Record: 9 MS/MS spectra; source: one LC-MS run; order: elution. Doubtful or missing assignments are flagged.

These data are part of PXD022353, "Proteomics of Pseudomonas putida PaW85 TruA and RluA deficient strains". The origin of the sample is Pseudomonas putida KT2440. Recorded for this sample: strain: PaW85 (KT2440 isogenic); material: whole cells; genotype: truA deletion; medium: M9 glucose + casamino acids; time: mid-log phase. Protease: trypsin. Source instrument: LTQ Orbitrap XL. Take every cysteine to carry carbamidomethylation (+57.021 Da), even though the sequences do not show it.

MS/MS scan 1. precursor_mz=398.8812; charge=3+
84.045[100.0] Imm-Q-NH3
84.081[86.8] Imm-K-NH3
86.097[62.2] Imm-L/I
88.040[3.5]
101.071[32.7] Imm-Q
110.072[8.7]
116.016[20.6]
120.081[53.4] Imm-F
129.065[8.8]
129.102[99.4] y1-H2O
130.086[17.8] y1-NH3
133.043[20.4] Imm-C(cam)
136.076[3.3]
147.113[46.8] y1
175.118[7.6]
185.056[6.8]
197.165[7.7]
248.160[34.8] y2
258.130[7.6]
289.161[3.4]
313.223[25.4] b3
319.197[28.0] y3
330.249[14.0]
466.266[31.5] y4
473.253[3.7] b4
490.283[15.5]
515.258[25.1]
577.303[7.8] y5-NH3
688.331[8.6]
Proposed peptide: KALCQQFATK, confident
Chemical formula: C52H87N15O15S
Matched intensity: 82%
Bonds covered: 6 of 9

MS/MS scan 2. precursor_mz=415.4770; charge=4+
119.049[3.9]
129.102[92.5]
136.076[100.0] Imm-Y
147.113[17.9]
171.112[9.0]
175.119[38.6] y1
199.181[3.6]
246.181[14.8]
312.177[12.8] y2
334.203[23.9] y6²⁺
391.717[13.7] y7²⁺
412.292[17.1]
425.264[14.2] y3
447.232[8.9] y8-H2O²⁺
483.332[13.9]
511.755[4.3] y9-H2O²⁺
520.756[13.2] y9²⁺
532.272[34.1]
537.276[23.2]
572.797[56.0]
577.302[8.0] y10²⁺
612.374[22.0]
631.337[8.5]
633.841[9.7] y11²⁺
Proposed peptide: YTKLIEEDGGKIHR, confident
Chemical formula: C73H119N21O23
Matched intensity: 44%
Bonds covered: 8 of 13
Another precursor seems to contribute: KAIVAEVNEAAK, charge 3, m/z 414.91; its peaks: y1 147.113, b4 412.292, b5 483.332, y5 532.272, b6 612.374, y6 631.337

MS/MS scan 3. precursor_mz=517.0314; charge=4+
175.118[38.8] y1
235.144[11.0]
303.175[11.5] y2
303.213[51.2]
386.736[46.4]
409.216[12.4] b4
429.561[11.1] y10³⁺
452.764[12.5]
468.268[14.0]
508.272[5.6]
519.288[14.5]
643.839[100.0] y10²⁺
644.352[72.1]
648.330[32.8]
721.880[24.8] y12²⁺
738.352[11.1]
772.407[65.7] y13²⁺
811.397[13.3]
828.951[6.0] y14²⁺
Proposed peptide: HSALITGVPVREEVHHQR, fairly confident
Chemical formula: C89H145N31O26
Matched intensity: 49%
Bonds covered: 6 of 17

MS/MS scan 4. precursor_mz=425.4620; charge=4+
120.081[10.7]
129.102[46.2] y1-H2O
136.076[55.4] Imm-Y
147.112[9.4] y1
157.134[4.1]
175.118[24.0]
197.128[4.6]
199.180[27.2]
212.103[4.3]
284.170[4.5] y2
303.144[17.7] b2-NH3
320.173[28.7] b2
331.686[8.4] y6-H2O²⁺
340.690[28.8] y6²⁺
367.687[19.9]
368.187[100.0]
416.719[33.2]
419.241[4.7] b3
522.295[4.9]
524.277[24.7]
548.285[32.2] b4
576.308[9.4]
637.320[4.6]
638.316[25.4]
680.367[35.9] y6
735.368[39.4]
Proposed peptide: YRVEPNEMPEGLHK, fairly confident
Chemical formula: C74H115N21O23S
Matched intensity: 45%
Bonds covered: 6 of 13

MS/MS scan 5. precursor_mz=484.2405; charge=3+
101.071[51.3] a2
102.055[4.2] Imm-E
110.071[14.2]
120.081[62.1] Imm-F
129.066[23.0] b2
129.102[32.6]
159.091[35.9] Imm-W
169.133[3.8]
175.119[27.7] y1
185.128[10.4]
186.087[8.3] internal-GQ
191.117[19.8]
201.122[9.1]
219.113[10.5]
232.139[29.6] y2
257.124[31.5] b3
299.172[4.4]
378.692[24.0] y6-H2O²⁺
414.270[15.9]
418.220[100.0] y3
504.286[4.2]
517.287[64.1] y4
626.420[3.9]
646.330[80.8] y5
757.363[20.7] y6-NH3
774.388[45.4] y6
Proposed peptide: AGQFSSVQEVWGR, confident
Chemical formula: C64H95N19O20
Matched intensity: 83%
Bonds covered: 8 of 12

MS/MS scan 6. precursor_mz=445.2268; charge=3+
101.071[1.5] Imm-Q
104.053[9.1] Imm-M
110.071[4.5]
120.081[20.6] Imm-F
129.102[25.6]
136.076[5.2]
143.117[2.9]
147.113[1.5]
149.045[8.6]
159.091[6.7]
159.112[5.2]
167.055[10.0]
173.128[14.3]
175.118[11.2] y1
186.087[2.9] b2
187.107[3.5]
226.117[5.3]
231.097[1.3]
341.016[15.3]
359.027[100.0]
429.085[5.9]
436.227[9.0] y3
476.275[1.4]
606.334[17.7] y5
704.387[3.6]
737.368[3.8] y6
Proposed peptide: GQSPQVMGLFNR, fairly confident
Chemical formula: C57H92N18O17S
Matched intensity: 26%
Bonds covered: 5 of 11

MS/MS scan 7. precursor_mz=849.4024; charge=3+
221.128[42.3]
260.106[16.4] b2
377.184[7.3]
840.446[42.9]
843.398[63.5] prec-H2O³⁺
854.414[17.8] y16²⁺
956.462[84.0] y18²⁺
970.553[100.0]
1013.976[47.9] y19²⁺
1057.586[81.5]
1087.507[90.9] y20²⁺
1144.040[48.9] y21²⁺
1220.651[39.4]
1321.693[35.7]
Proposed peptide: QMIFDGFNTSNEVGRTEAVSTSR, tentative

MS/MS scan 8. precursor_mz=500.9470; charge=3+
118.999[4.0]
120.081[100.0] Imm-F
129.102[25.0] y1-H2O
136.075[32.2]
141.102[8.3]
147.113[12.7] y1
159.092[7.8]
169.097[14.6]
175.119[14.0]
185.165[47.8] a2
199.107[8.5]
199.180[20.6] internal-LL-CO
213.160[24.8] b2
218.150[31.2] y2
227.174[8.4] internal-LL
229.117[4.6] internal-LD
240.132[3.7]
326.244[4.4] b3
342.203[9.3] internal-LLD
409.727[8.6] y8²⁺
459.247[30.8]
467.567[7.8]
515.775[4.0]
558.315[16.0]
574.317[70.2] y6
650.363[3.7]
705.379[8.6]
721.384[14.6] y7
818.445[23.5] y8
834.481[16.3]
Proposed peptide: VLLLDEPFGALDAK, confident
Chemical formula: C70H113N15O21
Matched intensity: 69%
Bonds covered: 7 of 13

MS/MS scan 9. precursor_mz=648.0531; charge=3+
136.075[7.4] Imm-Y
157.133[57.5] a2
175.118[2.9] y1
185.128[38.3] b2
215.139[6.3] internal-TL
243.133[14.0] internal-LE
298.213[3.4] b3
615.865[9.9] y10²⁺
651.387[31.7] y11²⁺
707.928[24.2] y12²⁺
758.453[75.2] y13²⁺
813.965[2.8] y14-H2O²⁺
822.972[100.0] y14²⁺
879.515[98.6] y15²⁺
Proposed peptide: ALLETLALIAYRQPITR, tentative or ALLETIALIAYRQPITR, tentative
Mass alone cannot separate the I and L versions.